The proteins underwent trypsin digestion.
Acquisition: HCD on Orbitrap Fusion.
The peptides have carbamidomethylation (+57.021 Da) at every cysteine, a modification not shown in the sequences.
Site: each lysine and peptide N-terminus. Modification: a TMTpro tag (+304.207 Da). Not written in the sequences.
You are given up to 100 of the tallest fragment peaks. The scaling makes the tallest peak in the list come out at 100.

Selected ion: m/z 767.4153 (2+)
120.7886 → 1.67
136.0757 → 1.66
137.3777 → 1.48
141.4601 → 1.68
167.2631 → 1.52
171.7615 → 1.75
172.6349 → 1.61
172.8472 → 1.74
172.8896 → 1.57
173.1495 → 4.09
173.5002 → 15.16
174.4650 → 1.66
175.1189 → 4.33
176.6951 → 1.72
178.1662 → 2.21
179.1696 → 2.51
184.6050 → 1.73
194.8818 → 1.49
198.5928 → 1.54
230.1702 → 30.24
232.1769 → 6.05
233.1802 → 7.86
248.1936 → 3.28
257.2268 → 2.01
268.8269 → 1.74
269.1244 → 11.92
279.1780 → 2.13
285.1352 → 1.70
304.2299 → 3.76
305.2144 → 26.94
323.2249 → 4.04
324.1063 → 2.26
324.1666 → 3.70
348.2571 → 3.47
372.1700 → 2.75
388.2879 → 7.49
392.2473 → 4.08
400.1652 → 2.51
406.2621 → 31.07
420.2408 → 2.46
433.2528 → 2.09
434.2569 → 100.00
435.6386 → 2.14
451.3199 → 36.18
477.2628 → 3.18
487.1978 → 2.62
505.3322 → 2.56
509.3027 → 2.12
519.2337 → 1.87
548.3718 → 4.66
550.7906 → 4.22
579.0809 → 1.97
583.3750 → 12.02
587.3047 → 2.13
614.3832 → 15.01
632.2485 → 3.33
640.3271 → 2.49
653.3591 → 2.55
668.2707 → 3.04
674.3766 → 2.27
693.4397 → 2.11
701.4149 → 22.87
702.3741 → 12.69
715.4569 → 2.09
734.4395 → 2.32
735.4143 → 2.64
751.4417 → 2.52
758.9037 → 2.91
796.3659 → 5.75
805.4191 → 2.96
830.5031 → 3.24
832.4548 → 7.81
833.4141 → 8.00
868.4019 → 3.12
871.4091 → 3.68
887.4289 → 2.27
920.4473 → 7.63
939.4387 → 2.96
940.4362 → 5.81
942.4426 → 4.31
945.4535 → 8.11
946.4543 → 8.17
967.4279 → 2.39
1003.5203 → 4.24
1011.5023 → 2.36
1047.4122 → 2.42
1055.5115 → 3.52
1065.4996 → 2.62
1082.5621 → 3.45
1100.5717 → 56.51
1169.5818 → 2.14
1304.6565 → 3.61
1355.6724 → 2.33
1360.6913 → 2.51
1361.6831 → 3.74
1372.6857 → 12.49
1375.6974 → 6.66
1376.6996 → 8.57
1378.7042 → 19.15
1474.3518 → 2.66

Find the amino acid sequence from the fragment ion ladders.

In neutral form, the 2+ precursor at m/z 767.4153 has a mass of 1532.816 Da.

From a start of water plus a proton (19.018), the y ions read from the C-terminal end:
y1 451.3199: +432.3021 = K(+304.21)
y2 614.3832: +163.0633 = Y
y3 701.4149: +87.0317 = S
y4 832.4548: +131.0399 = M
y6 1003.5203: +171.0655 = a gap, perhaps G + N
y7 1100.5717: +97.0514 = P
Subtract the last y ion from the whole peptide (MH+): 433.25 = E with the terminal +304.21

With a proton (1.007) as the starting point, the b ladder from the N-terminus reads:
b1 434.2569: +433.2496 = E with the terminal +304.21
b(n) 702.3741: +268.1172 = a gap, perhaps H + M
b(n) 833.4141: +131.0400 = M
b(n) 920.4473: +87.0332 = S
Whole peptide (MH+, less water) minus the last b ion: 595.37 = a gap, perhaps K(+304.21) + Y

Result: EP{171.0655}MSYK, incomplete where a mass is shown.

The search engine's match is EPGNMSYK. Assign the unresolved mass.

The gap of 171.0655 is GN, calculated 171.064.
Its calculated mass is 1532.815 Da, and the precursor gives 1532.816.

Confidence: high, 98%
Assigned peaks:
434.2569: b1
1100.5717: y7
451.3199: y1
406.2621: a1
305.2144: tag ion
701.4149: y3
614.3832: y2
702.3741: b4
269.1244: PGN internal
833.4141: b5
832.4548: y4
920.4473: b6
1003.5203: y6
550.7906: y7^2
1082.5621: y7-H2O
805.4191: a5
758.9037: precursor-NH3^2
487.1978: PGNMS internal
1065.4996: b7-H2O
400.1652: PGNM internal
674.3766: a4
136.0757: Y immonium